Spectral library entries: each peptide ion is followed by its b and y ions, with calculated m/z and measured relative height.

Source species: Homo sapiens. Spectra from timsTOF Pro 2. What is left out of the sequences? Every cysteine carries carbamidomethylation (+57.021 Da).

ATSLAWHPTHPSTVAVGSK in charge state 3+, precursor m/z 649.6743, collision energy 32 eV
373.208,3999 "b4";
423.240,9999 "y9++";
491.769,8808 "y10++";
590.820,4433 "y12++";
659.349,5620 "y13++";
661.388,4433 "y7";
743.875,5029 "b14++";
748.420,3999 "y8";
752.389,1243 "y14++";
767.383,7621 "b7";
787.907,6703 "y15++";
845.473,5947 "y9";
857.439,9838 "b17++";
887.965,9623 "y17++";
982.532,4216 "y10";
1083.579,3676 "y11";
1180.632,6596 "y12"

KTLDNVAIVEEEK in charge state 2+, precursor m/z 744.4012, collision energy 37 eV
405.198,4231 "y3";
458.261,9999 "b4";
633.309,3525 "y5";
671.372,6088 "b6";
746.393,9423 "y6";
817.430,7821 "y7";
954.562,5258 "b9";
1030.542,5063 "y9";
1083.604,2885 "b10";
1145.568,8715 "y10";
1258.652,3974 "y11"

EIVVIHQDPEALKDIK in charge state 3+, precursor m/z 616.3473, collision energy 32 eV
243.134,8749 "b2";
342.202,5624 "b3";
578.814,7499 "y10++";
616.320,6811 "b11++";
616.403,7436 "y5";
687.440,6435 "y6";
703.886,9687 "y12++";
794.422,9999 "b14++";
802.954,6064 "y14++";
816.483,5000 "y7";
913.535,6376 "y8"

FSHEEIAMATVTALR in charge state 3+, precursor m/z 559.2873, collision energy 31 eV
288.203,1611 "y2";
359.240,2597 "y3";
372.167,3000 "b3";
372.172,2195 "b6++";
407.690,1805 "b7++";
460.288,9999 "y4";
473.210,1402 "b8++";
501.209,1777 "b4";
508.729,2042 "b9++";
559.253,2027 "b10++";
559.356,5820 "y5";
630.252,5331 "b5";
659.311,2333 "b12++";
660.404,9291 "y6";
731.441,6474 "y7";
743.336,3596 "b6";
814.373,4514 "b7";
862.482,875 "y8";
933.519,2778 "y9";
945.413,1542 "b8";
1016.451,1111 "b9";
1117.498,1166 "b10";
1175.645,1153 "y11"

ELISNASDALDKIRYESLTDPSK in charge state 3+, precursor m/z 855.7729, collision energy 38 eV
234.145,9931 "y2";
331.198,9999 "y3";
557.293,4084 "b5";
628.330,7743 "b6";
747.388,4929 "y7";
776.404,9154 "y13++";
969.494,8310 "y17++";
1060.547,9716 "b19++";
1062.034,7607 "y19++";
1105.550,7323 "y20++";
1118.061,5986 "b20++";
1129.537,4084 "b11";
1162.092,7182 "y21++"

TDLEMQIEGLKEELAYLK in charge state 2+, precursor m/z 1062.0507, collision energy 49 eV
260.197,3020 "y2";
330.166,3623 "b3";
423.260,8564 "y3";
459.209,7582 "b4";
494.297,2452 "y4";
590.249,5473 "b5";
607.381,2566 "y5";
718.308,9999 "b6";
736.424,3508 "y6";
831.392,6528 "b7";
865.467,2302 "y7";
960.434,4565 "b8";
993.562,6186 "y8";
1017.456,1999 "b9";
1106.646,3244 "y9";
1130.540,3244 "b10";
1163.667,2717 "y10";
1258.635,1510 "b11";
1292.710,2717 "y11";
1387.677,1472 "b12";
1405.794,4113 "y12";
1516.720,2340 "b13";
1533.852,2529 "y13";
1629.804,1283 "b14";
1664.893,4943 "y14"